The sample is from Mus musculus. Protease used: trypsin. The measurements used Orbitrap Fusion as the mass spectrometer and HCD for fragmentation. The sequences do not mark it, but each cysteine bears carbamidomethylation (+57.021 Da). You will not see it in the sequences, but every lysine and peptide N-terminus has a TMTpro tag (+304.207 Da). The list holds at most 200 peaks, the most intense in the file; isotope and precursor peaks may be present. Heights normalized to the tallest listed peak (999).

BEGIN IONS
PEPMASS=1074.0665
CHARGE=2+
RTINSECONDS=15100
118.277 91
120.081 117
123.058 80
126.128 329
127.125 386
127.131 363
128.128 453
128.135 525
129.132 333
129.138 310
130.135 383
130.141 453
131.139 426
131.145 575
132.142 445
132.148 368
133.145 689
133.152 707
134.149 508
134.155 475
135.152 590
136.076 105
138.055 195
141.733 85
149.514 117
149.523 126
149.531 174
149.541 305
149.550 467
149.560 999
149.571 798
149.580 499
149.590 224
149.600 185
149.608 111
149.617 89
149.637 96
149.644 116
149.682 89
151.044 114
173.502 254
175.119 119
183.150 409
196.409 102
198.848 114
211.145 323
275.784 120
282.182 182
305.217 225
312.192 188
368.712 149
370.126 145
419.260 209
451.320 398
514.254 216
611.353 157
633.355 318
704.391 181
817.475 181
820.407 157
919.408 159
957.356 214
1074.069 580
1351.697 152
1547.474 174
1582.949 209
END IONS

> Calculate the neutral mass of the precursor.
Computed: 2146.118 Da. Method: (m/z − 1.00728) × 2.

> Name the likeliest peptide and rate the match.
NVDAILEEYANCK 0.99

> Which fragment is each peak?
133.152 (reporter ion); 133.145 (reporter ion); 135.152 (reporter ion); 1074.069 (precursor^2); 131.145 (reporter ion); 128.135 (reporter ion); 134.149 (reporter ion); 134.155 (reporter ion); 130.141 (reporter ion); 128.128 (reporter ion); 132.142 (reporter ion); 131.139 (reporter ion); 451.320 (y1); 127.125 (reporter ion); 130.135 (reporter ion); 132.148 (reporter ion); 127.131 (reporter ion); 129.132 (reporter ion); 126.128 (reporter ion); 633.355 (b3); 129.138 (reporter ion); 305.217 (cleaved tag); 419.260 (b1); 704.391 (b4); 817.475 (b5); 611.353 (y2); 1351.697 (b9); 136.076 (immonium Y)